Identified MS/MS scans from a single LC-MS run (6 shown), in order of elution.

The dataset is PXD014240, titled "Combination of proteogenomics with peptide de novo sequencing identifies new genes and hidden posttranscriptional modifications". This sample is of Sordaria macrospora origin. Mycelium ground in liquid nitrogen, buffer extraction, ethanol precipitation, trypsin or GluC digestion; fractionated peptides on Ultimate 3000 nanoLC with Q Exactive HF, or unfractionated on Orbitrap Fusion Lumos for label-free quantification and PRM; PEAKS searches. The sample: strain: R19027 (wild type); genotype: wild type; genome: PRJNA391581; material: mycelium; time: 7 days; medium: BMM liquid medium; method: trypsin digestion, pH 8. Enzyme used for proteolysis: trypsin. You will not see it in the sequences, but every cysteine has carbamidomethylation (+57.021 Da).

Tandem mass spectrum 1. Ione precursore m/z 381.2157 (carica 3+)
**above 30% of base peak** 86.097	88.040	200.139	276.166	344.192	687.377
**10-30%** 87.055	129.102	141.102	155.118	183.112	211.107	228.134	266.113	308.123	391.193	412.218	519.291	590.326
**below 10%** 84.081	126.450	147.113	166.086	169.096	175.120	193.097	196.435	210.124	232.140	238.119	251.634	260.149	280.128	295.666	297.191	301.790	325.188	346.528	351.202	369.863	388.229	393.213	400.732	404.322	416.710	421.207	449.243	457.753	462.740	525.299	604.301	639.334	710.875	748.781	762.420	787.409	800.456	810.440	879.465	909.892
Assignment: NLNLPAKDTR 99%
Theoretical neutral mass: 1140.6251 Da | Source protein: ATP-dependent RNA helicase DHH1 (SMACR_06365, A0A8S8ZH69) | Residues: 24-33 | Taxon: Sordaria macrospora
Fragment assignments: 84.081 -> imm. K-NH3; 86.097 -> imm. L/I; 87.055 -> a1; 88.040 -> imm. D; 141.102 -> internal PA-CO; 169.096 -> internal PA; 175.120 -> y1; 200.139 -> a2; 210.124 -> b2-H2O; 211.107 -> b2-NH3; 228.134 -> b2; 251.634 -> y4-NH3^2; 260.149 -> y4^2; 276.166 -> y2; 295.666 -> y5^2; 297.191 -> internal PAK; 325.188 -> internal NLP; 344.192 -> y6^2; 391.193 -> y3; 400.732 -> y7^2; 412.218 -> internal PAKD; 449.243 -> y8-NH3^2; 457.753 -> y8^2; 519.291 -> y4; 590.326 -> y5; 687.377 -> y6; 800.456 -> y7

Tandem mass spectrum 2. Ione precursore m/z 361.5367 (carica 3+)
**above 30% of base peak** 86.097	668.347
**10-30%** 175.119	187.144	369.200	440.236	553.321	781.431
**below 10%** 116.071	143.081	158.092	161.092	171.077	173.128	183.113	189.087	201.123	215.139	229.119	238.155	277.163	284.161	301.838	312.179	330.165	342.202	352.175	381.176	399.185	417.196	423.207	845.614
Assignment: ISTIDLAGHR 99%
Theoretical neutral mass: 1081.5880 Da | Source protein: FAD-binding domain-containing protein (SMACR_05863, A0A8S8ZKA6) | Residues: 498-507 | Taxon: Sordaria macrospora
Fragment assignments: 86.097 -> imm. L/I; 158.092 -> y1-NH3; 161.092 -> internal ST-CO; 171.077 -> internal ST-H2O; 173.128 -> a2; 175.119 -> y1; 183.113 -> b2-H2O; 187.144 -> internal TI-CO; 189.087 -> internal ST; 201.123 -> b2; 215.139 -> internal TI; 229.119 -> internal ID; 277.163 -> y5^2; 284.161 -> b3-H2O; 312.179 -> y2; 330.165 -> internal TID; 342.202 -> internal IDL; 352.175 -> y3-NH3; 369.200 -> y3; 417.196 -> internal STID; 423.207 -> y4-NH3; 440.236 -> y4; 553.321 -> y5; 668.347 -> y6; 781.431 -> y7

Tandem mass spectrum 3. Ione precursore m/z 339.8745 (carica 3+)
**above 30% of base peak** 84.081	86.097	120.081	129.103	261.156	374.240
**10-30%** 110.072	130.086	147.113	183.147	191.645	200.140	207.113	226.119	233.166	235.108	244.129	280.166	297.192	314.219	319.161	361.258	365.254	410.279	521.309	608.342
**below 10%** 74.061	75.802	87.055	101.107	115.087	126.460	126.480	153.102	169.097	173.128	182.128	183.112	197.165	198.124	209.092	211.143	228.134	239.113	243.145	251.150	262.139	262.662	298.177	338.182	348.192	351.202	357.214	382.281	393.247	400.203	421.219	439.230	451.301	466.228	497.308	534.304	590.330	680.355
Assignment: KAPISFLNK 99%
Theoretical neutral mass: 1016.6019 Da | Source protein: Peptidase S8/S53 domain-containing protein (SMACR_00009, A0A8S8ZDY1) | Residues: 604-612 | Taxon: Sordaria macrospora
Fragment assignments: 74.061 -> y1^2; 84.081 -> imm. K-NH3; 86.097 -> imm. L/I; 87.055 -> imm. N; 101.107 -> a1; 120.081 -> imm. F; 129.103 -> y1-H2O; 130.086 -> y1-NH3; 147.113 -> y1; 169.097 -> internal AP; 182.128 -> b2-H2O; 183.112 -> b2-NH3; 200.140 -> b2; 207.113 -> internal SF-CO; 211.143 -> internal PI; 228.134 -> internal LN; 235.108 -> internal SF; 243.145 -> y2-H2O; 244.129 -> y2-NH3; 261.156 -> y2; 280.166 -> b3-NH3; 297.192 -> b3; 298.177 -> internal PIS; 348.192 -> internal ISF; 357.214 -> y3-NH3; 374.240 -> y3; 382.281 -> a4; 393.247 -> b4-NH3; 410.279 -> b4; 497.308 -> b5; 521.309 -> y4; 590.330 -> y5-H2O; 608.342 -> y5
Looks chimeric with: SLHTLFGDK, 3+, precursor 339.85. Ions: 262.139 -> y2; 319.161 -> y3; 338.182 -> b3; 439.230 -> b4; 466.228 -> y4

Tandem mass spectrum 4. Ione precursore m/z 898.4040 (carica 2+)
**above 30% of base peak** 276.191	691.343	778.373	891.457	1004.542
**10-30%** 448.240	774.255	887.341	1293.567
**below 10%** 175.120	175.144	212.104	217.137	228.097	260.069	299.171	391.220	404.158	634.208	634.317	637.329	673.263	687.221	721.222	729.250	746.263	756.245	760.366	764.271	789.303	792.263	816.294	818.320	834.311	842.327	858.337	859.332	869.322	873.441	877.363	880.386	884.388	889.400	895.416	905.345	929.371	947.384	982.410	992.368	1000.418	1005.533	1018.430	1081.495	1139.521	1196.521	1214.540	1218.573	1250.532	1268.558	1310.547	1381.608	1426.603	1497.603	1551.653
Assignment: MLSGNPDWEEAYLDR 90%
Theoretical neutral mass: 1794.7883 Da | Source protein: beta-galactosidase (SMACR_06980, A0A8S8ZLJ7) | Residues: 413-427 | Taxon: Sordaria macrospora
Fragment assignments: 175.120 -> y1; 217.137 -> a2; 637.329 -> y5; 889.400 -> precursor-H2O^2; 895.416 -> y7; 1081.495 -> y8; 1196.521 -> y9; 1293.567 -> y10

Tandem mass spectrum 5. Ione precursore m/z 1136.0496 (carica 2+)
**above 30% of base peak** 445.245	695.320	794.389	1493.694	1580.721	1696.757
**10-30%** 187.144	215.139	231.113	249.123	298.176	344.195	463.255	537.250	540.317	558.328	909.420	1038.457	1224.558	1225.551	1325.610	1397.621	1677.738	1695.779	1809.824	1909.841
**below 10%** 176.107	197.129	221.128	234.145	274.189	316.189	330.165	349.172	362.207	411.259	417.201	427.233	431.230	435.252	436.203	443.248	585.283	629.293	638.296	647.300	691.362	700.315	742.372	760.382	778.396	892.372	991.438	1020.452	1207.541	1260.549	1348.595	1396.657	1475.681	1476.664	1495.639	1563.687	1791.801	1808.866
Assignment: FTITLDSPATSVEDVGTTSDSK 99%
Theoretical neutral mass: 2270.0802 Da | Source protein: SIP5 protein (SMACR_03305, A0A8S9A3K6) | Residues: 822-843 | Taxon: Sordaria macrospora
Fragment assignments: 187.144 -> internal TI-CO; 197.129 -> internal TI-H2O; 215.139 -> internal TI; 221.128 -> a2; 231.113 -> b2-H2O; 234.145 -> y2; 249.123 -> b2; 330.165 -> internal TLD; 344.195 -> b3-H2O; 349.172 -> y3; 362.207 -> b3; 417.201 -> internal TLDS; 436.203 -> y4; 443.248 -> internal ITLD; 445.245 -> b4-H2O; 463.255 -> b4; 537.250 -> y5; 558.328 -> b5-H2O; 585.283 -> internal PATSVE; 638.296 -> y6; 691.362 -> b6; 695.320 -> y7; 760.382 -> b7-H2O; 778.396 -> b7; 794.389 -> y8; 909.420 -> y9; 1020.452 -> y10-H2O; 1038.457 -> y10; 1207.541 -> y12-NH3; 1224.558 -> y12; 1225.551 -> y12+i; 1325.610 -> y13; 1396.657 -> y14; 1475.681 -> y15-H2O; 1476.664 -> y15-NH3; 1493.694 -> y15; 1563.687 -> y16-NH3; 1580.721 -> y16; 1677.738 -> y17-H2O; 1791.801 -> y18-NH3

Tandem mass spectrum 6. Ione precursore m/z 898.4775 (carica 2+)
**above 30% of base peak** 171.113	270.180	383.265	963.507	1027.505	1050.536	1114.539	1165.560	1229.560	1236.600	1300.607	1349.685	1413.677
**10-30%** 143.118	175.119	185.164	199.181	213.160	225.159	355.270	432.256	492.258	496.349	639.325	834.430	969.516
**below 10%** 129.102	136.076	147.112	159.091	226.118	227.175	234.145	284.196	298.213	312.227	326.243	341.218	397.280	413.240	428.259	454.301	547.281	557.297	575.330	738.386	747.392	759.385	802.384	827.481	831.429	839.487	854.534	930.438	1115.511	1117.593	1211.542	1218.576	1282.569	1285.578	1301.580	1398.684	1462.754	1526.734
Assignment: AVVIIADSPQYFGM[Oxidation]LR 99%
Theoretical neutral mass: 1794.9338 Da | Source protein: UDENN domain-containing protein (SMACR_09128, A0A8S8ZGG5) | Residues: 117-132 | Taxon: Sordaria macrospora
Fragment assignments: 136.076 -> imm. Y; 143.118 -> a2; 171.113 -> b2; 175.119 -> y1; 185.164 -> internal VI-CO; 199.181 -> internal II-CO; 213.160 -> internal VI; 226.118 -> internal PQ; 227.175 -> internal II; 270.180 -> b3; 298.213 -> internal IIA; 312.227 -> internal VVI; 326.243 -> internal VII; 355.270 -> a4; 383.265 -> b4; 397.280 -> internal VIIA; 413.240 -> internal IIAD; 428.259 -> y4-CH4SO; 492.258 -> y4; 496.349 -> b5; 575.330 -> y5-CH4SO; 639.325 -> y5; 802.384 -> y6; 930.438 -> y7; 963.507 -> y8-CH4SO; 1027.505 -> y8; 1050.536 -> y9-CH4SO; 1114.539 -> y9; 1165.560 -> y10-CH4SO; 1211.542 -> y10-H2O; 1229.560 -> y10; 1236.600 -> y11-CH4SO; 1282.569 -> y11-H2O; 1300.607 -> y11; 1349.685 -> y12-CH4SO; 1413.677 -> y12